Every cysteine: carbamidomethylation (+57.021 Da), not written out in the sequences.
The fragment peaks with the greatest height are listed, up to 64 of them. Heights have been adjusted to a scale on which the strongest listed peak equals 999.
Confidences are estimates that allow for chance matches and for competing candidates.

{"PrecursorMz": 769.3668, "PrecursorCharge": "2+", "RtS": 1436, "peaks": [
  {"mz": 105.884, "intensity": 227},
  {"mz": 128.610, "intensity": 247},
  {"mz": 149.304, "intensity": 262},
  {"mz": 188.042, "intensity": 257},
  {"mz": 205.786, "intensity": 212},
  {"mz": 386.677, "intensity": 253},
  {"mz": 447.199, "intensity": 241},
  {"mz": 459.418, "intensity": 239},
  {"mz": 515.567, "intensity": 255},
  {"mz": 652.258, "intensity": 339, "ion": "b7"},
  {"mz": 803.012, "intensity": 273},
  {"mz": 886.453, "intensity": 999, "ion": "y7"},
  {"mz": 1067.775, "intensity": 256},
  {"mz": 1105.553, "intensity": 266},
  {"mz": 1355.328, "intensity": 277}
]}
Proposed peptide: [Gln->pyro-Glu]-QSSATGHPEIRDEK
Chance of being right: 60%
Next best: none of these, 40%

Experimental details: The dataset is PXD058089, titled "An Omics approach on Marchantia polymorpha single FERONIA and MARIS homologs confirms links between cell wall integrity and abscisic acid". Sample origin: Marchantia polymorpha. The sample: run type: fraction series; material: thallus with rhizoids; pooled conditions: Tak-1, Tak-2, Mpfer-1, Mpmri-1; extract: strong cation exchange fractionation; fraction: SCX fraction 8. The digest was prepared with trypsin. Tandem mass spectra were obtained on Q Exactive Plus by means of HCD fragmentation.